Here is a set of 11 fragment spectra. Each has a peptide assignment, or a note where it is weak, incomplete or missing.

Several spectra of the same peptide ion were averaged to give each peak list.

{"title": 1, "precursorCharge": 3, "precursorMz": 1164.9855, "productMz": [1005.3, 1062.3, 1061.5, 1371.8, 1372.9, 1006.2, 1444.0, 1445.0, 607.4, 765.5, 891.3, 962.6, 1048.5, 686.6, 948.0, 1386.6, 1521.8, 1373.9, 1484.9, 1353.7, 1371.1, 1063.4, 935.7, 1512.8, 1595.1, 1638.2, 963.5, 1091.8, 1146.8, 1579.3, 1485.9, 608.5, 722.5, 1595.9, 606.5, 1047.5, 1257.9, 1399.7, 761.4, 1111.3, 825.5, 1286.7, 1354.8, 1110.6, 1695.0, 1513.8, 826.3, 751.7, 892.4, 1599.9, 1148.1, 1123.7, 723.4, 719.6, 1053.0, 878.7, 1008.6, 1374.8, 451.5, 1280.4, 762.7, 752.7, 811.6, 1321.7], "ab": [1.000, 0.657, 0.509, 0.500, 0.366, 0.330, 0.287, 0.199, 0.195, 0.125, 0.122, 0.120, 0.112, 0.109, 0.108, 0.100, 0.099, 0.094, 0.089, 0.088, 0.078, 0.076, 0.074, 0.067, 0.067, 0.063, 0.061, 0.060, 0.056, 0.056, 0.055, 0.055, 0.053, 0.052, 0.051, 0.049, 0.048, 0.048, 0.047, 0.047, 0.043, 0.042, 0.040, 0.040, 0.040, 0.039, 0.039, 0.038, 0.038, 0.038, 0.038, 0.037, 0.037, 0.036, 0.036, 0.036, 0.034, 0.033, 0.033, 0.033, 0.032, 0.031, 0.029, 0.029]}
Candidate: (itraq8)-GIMLGADQPVILHMLDIPPAAEALN(deam)GVK(itraq8)
P(correct): 0.99
PTMs: an iTRAQ 8-plex tag on the N-terminus, deamidation on N25 and an iTRAQ 8-plex tag on K28
Interpreted peaks:
* 451.5 = y(1)
* 606.5 = b(3)
* 607.4 = y(3)
* 608.5 = y(3) isotope
* 686.6 = y(11)++
* 719.6 = b(4)
* 722.5 = y(4)
* 825.5 = b(13)++
* 891.3 = b(14)++
* 948.0 = b(15)++
* 962.6 = b(7)
* 963.5 = b(7) isotope
* 1005.3 = b(16)++
* 1061.5 = b(17)++
* 1286.7 = b(10)
* 1353.7 = y(11)-H2O
* 1371.8 = y(11)
* 1372.9 = y(11) isotope
* 1386.6 = b(24)++
* 1399.7 = b(11)
* 1444.0 = b(25)++
* 1484.9 = y(12)
* 1485.9 = y(12) isotope
* 1521.8 = b(27)++
* 1599.9 = y(13)
* 1695.0 = y(14)-H2O

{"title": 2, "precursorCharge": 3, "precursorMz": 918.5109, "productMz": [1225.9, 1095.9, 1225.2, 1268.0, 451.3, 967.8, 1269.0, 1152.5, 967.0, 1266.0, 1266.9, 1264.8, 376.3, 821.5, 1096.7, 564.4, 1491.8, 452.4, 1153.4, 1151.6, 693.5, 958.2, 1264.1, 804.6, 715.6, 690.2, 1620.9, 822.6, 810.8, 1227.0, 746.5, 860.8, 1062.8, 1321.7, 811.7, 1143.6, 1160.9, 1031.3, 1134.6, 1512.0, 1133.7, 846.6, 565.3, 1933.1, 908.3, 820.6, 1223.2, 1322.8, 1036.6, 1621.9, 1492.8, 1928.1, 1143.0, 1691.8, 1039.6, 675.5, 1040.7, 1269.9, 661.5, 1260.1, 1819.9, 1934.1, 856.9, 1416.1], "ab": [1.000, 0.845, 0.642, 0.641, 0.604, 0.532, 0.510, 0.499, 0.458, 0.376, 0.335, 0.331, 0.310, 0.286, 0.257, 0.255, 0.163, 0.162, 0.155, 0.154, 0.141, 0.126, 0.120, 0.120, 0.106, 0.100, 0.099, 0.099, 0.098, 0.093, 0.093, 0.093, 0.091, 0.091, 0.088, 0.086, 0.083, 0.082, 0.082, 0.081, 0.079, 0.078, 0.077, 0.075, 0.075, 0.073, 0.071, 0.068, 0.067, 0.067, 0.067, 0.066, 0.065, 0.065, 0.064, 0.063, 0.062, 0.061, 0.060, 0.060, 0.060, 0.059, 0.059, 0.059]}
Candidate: (itraq8)-APLESYADIGGLEAQIQEIK(itraq8)
P(correct): 0.99
PTMs: an iTRAQ 8-plex tag on the N-terminus and an iTRAQ 8-plex tag on K20
Interpreted peaks:
* 376.3 = b(1)
* 451.3 = y(1)
* 452.4 = y(1) isotope
* 564.4 = y(2)
* 565.3 = y(2) isotope
* 661.5 = b(10)++
* 675.5 = y(3)-H2O
* 690.2 = b(11)++
* 693.5 = y(3)
* 715.6 = b(4)
* 746.5 = b(12)++
* 810.8 = b(13)++
* 821.5 = y(4)
* 822.6 = y(4) isotope
* 846.6 = b(14)++
* 958.2 = b(16)-H2O++
* 967.0 = b(16)++
* 1031.3 = b(17)++
* 1036.6 = b(7)
* 1062.8 = y(6)
* 1095.9 = b(18)++
* 1133.7 = y(7)
* 1134.6 = b(8)-NH3
* 1151.6 = b(8)
* 1152.5 = b(19)++
* 1264.8 = b(9)
* 1321.7 = b(10)
* 1322.8 = b(10) isotope
* 1491.8 = b(12)
* 1492.8 = b(12) isotope
* 1620.9 = b(13)
* 1621.9 = b(13) isotope
* 1691.8 = b(14)
* 1819.9 = b(15)
* 1933.1 = b(16)

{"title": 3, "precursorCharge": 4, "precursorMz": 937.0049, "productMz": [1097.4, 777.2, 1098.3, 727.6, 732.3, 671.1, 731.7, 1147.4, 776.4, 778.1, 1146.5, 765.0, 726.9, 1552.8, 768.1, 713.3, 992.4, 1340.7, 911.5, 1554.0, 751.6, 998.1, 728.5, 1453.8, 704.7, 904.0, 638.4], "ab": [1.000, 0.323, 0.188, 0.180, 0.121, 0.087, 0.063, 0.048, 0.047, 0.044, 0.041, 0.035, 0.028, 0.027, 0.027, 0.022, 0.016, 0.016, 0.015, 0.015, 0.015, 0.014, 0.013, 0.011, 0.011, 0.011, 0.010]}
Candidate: (itraq8)-YAVIC(cam)QEN(deam)GLVPIVEPEILVDGSHDIQK(itraq8)
P(correct): 0.75
Other possibilities: (itraq8)-YAVIC(cam)Q(deam)ENGLVPIVEPEILVDGSHDIQK(itraq8) (prob. 0.10)
Interpreted peaks, assuming the first:
* 638.4 = b(3)
* 671.1 = b(9)++
* 727.6 = b(10)++
* 751.6 = b(4)
* 777.2 = b(11)++
* 1097.4 = y(17)++
* 1146.5 = y(18)++
* 1340.7 = b(9)
* 1453.8 = b(10)
* 1552.8 = b(11)
* 1554.0 = b(11) isotope

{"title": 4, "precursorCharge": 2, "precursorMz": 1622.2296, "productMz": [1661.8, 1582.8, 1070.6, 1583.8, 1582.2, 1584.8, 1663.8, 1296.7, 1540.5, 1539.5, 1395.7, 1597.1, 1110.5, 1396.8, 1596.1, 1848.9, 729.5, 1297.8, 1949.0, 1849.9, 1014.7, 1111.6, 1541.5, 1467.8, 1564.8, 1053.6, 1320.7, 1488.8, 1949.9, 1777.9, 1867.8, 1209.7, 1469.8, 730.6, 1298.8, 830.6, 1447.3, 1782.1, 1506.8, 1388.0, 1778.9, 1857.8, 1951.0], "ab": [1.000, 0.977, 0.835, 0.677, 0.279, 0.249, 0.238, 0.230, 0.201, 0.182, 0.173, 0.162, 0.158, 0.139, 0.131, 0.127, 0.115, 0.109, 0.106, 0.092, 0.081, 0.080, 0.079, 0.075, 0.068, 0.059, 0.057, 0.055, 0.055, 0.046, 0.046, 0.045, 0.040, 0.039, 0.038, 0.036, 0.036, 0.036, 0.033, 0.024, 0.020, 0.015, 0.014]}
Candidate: (itraq8)-FNYEPDSYFDHEVSVLEMDGQFDR
P(correct): 0.90
PTMs: an iTRAQ 8-plex tag on the N-terminus
Interpreted peaks:
* 729.5 = b(3)
* 730.6 = b(3) isotope
* 830.6 = a(4)
* 1053.6 = b(6)-NH3
* 1070.6 = b(6)
* 1110.5 = y(9)
* 1111.6 = y(9) isotope
* 1209.7 = y(10)
* 1296.7 = y(11)
* 1297.8 = y(11) isotope
* 1320.7 = b(8)
* 1395.7 = y(12)
* 1467.8 = b(9)
* 1506.8 = y(13)-H2O
* 1564.8 = b(10)-H2O
* 1582.8 = b(10)
* 1583.8 = b(10) isotope
* 1661.8 = y(14)
* 1848.9 = b(12)
* 1849.9 = b(12) isotope

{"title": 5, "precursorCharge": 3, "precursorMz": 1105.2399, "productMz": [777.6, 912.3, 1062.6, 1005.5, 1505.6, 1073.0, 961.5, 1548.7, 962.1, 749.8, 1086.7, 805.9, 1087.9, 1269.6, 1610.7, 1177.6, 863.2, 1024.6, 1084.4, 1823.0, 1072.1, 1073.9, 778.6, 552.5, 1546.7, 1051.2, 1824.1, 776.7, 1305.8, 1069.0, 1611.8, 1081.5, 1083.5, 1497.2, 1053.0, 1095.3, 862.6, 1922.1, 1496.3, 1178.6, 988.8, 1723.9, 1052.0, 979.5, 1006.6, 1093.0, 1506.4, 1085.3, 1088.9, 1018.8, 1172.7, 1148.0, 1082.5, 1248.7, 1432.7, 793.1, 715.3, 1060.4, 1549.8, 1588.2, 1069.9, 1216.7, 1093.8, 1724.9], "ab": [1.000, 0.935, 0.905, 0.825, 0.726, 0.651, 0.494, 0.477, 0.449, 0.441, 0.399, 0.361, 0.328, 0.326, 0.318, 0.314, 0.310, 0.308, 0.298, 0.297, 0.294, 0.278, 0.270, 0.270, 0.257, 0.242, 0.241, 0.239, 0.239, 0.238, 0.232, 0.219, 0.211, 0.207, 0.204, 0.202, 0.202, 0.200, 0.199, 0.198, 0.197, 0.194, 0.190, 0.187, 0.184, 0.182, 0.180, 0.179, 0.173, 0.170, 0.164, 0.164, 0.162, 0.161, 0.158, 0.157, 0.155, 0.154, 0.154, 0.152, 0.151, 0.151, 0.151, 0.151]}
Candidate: (itraq8)-NM(ox)ITGAAQM(ox)DGAILVVSGADGPMPQTK(itraq8)
P(correct): 0.90
PTMs: an iTRAQ 8-plex tag on the N-terminus, oxidation on M2, oxidation on M9 and an iTRAQ 8-plex tag on K27
Interpreted peaks:
* 552.5 = y(2)
* 777.6 = y(4)
* 778.6 = y(4) isotope
* 805.9 = b(13)++
* 862.6 = b(14)++
* 912.3 = b(15)++
* 961.5 = b(16)++
* 979.5 = b(7)
* 1005.5 = y(6)
* 1006.6 = y(6) isotope
* 1024.6 = b(18)-H2O++
* 1062.6 = y(7)
* 1069.0 = b(19)++
* 1095.3 = y(19)-H2O++
* 1177.6 = y(8)
* 1178.6 = y(8) isotope
* 1248.7 = y(9)
* 1269.6 = b(23)++
* 1305.8 = y(10)
* 1610.7 = b(13)
* 1611.8 = b(13) isotope
* 1723.9 = b(14)
* 1724.9 = b(14) isotope
* 1823.0 = b(15)
* 1824.1 = b(15) isotope
* 1922.1 = b(16)

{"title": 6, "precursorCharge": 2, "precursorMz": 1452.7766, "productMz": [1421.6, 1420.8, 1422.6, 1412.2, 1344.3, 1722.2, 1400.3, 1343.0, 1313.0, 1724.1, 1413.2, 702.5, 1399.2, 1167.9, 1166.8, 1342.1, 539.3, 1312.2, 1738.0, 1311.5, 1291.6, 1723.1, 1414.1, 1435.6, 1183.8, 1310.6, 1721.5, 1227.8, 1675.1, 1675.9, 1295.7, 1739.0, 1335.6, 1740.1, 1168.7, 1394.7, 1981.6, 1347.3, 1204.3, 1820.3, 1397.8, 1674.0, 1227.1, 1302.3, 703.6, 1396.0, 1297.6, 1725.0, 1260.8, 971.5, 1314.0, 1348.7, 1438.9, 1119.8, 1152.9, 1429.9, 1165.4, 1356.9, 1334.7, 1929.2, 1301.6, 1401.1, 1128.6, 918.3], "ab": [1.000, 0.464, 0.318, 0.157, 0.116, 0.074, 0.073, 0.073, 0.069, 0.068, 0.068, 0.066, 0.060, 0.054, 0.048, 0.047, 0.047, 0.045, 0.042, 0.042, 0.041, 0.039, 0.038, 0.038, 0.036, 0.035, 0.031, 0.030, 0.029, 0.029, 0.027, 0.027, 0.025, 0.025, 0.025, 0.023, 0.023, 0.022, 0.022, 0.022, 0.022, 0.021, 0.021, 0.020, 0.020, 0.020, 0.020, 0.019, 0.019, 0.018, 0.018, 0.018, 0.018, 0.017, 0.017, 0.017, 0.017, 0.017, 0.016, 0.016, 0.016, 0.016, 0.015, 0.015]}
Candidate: (itraq8)-M(ox)TPTK(itraq8)PMVVETFSEYPPLGR
P(correct): 0.75
Other possibilities: (itraq8)-MTPTK(itraq8)PM(ox)VVETFSEYPPLGR (prob. 0.15)
Interpreted peaks, assuming the first:
* 539.3 = y(5)
* 702.5 = y(6)
* 703.6 = y(6) isotope
* 1183.8 = b(5)
* 1295.7 = y(11)
* 1412.2 = b(7)
* 1413.2 = b(7) isotope

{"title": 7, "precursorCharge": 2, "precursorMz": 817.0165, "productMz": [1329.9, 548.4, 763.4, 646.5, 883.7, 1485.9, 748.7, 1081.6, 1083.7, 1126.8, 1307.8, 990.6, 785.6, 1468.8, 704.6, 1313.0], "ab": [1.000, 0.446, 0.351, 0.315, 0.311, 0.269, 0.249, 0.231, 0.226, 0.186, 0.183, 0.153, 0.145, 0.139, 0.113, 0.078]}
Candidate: (itraq8)-AGIVGLPNVGK(itraq8)
P(correct): 0.60
Interpreted peaks:
* 704.6 = y(4)-NH3

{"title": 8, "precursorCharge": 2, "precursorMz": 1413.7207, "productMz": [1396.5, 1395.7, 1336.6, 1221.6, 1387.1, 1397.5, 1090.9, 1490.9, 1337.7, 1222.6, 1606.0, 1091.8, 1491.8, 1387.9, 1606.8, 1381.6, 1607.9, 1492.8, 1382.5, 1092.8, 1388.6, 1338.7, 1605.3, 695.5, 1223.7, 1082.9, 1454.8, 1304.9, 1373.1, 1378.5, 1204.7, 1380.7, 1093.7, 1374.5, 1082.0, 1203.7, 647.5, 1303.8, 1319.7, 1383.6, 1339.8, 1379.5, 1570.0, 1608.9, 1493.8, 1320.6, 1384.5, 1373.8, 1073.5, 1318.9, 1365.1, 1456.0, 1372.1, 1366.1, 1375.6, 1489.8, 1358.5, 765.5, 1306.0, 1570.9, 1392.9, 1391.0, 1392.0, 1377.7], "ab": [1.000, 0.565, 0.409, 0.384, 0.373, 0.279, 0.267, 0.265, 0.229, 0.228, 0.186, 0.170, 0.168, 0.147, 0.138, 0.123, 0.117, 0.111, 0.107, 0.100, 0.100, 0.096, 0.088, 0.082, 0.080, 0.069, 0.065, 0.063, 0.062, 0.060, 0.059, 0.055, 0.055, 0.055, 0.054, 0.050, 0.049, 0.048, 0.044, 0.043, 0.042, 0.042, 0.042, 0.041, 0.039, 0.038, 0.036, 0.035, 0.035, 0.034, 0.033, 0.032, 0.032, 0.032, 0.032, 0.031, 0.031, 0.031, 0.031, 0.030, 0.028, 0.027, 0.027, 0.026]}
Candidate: (itraq8)-GGLYFTK(itraq8)DDENVNSQPFMR
P(correct): 0.90
PTMs: an iTRAQ 8-plex tag on the N-terminus and an iTRAQ 8-plex tag on K7
Interpreted peaks:
* 695.5 = b(4)
* 765.5 = y(6)
* 1203.7 = y(10)-H2O
* 1221.6 = y(10)
* 1222.6 = y(10) isotope
* 1319.7 = y(11)-NH3
* 1320.6 = y(11)-NH3 isotope
* 1336.6 = y(11)
* 1337.7 = y(11) isotope
* 1490.9 = b(8)
* 1491.8 = b(8) isotope
* 1606.0 = b(9)
* 1606.8 = b(9) isotope

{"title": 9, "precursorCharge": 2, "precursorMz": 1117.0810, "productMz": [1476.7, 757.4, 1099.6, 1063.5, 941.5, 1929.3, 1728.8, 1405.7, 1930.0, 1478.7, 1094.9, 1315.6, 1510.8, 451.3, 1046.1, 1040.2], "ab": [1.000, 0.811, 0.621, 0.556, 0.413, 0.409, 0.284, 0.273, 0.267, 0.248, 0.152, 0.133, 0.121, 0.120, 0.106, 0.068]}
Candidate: (itraq8)-SLHDALC(cam)VLSQTVNDTR
P(correct): 0.90
PTMs: an iTRAQ 8-plex tag on the N-terminus and carbamidomethylation on C7
Interpreted peaks:
* 757.4 = b(4)
* 941.5 = b(6)
* 1405.7 = y(12)
* 1476.7 = y(13)
* 1510.8 = b(11)-H2O
* 1728.8 = y(15)
* 1930.0 = a(15)

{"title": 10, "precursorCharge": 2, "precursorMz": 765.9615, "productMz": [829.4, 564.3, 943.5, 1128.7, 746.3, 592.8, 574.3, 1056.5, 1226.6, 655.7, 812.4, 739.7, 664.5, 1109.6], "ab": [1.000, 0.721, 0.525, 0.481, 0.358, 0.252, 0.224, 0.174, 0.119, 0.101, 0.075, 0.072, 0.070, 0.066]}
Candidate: (itraq8)-VAILGAAGGIGQSL
P(correct): 0.90
PTMs: an iTRAQ 8-plex tag on the N-terminus
Interpreted peaks:
* 574.3 = y(6)
* 812.4 = y(10)-H2O
* 829.4 = b(6)
* 943.5 = y(11)
* 1056.5 = y(12)

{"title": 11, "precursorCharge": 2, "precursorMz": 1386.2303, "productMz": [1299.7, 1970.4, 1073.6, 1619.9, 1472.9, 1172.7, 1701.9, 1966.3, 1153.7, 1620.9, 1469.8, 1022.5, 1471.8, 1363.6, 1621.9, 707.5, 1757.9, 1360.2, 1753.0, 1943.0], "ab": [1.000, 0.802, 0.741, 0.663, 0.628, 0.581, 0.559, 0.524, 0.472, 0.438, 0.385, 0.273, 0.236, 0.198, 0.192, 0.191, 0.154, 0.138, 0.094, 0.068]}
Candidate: (itraq8)-EEGSVTNMFTSIVGNVFGFK(itraq8)
P(correct): 0.90
PTMs: an iTRAQ 8-plex tag on the N-terminus and an iTRAQ 8-plex tag on K20
Interpreted peaks:
* 707.5 = b(4)
* 1153.7 = y(8)-H2O
* 1299.7 = b(9)
* 1469.8 = b(11)-H2O
* 1472.9 = y(11)
* 1619.9 = y(12)
* 1620.9 = y(12) isotope
* 1966.3 = y(15)

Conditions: Sample origin: Arabidopsis thaliana. Peptides were fragmented with CID. Fragment tolerance: 0.5 m/z.